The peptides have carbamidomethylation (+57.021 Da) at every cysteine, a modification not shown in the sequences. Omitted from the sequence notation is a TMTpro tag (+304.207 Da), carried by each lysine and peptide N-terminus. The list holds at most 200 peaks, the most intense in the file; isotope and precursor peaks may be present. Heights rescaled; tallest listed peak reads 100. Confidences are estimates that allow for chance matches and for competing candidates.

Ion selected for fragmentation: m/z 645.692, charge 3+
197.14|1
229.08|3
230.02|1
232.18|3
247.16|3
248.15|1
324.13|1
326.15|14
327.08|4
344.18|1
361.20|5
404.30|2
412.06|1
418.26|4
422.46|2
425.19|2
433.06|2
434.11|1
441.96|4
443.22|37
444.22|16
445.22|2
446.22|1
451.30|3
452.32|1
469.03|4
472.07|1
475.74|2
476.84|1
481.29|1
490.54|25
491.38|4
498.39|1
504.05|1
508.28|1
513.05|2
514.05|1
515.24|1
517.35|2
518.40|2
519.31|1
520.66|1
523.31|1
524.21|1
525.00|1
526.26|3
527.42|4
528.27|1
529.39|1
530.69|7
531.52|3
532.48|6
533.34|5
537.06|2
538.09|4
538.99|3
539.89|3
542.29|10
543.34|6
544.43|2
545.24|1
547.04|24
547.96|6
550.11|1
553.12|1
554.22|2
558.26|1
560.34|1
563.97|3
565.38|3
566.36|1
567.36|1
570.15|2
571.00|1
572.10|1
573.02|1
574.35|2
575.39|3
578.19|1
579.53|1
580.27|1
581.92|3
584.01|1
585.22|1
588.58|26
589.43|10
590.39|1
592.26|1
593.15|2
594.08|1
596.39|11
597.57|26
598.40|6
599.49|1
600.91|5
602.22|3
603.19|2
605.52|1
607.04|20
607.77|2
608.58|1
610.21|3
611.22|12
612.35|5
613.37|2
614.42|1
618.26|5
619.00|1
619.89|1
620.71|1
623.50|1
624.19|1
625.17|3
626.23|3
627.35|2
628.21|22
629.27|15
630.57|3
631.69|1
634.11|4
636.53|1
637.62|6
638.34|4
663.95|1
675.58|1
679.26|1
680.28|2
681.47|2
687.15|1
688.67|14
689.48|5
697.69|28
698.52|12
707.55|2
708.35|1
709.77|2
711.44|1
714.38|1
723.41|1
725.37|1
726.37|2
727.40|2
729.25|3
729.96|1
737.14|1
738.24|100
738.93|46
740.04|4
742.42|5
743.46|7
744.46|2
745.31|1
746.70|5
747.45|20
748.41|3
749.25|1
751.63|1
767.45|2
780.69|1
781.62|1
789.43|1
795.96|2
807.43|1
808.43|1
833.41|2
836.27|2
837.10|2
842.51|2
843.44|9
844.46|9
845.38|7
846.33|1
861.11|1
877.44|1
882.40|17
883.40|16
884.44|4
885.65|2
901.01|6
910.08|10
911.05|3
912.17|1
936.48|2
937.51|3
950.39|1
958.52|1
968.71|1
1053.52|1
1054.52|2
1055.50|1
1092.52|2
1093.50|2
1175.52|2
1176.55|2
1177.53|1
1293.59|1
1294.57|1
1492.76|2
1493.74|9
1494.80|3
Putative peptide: LFDSDPITVTVPVEV
Chance of being right: 0.90
Modifications: only the fixed ones
Intensity explained: 37%
Backbone bonds with an ion: 10 of 14
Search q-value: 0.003
From protein: Clusterin (CLU, P10909)
Species: Homo sapiens
Measured neutral mass: 1934.054 Da
Residues the ladder does not order: D3-S4, V9-T10, P12-V13, E14-V15
Assignments: 247.16 y(2); 443.22 y(4); 542.29 y(5); 742.42 y(7); 843.44 y(8); 418.26 b(1); 565.38 b(2); 767.45 b(4); 882.40 b(5); 490.54 b(6)++; 547.04 b(7)++; 597.57 b(8)++; 697.69 b(10)++; 1492.76 b(11); 229.08 y(2)-H2O; 425.19 y(4)-H2O; 588.58 b(8)-H2O++; 688.67 b(10)-H2O++; 738.24 b(11)-H2O++; 566.36 b(2) 13C

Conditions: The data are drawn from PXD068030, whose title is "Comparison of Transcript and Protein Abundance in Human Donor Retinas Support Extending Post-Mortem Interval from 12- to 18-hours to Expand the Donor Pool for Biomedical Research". Biological source: Homo sapiens. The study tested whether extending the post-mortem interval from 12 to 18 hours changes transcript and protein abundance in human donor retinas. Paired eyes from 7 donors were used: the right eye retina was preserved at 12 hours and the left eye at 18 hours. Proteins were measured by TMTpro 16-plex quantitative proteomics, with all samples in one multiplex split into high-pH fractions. Sample details: material: retina (macular punch inferior to fovea); mixed in multiplex: post-mortem interval 12 h and 18 h, 7 donors; fraction: high pH fraction 24% acetonitrile. Enzyme: trypsin. Fragmentation was carried out by CID, with Orbitrap Eclipse as the instrument. Fragments were measured at unit resolution, so match them within 0.5 m/z.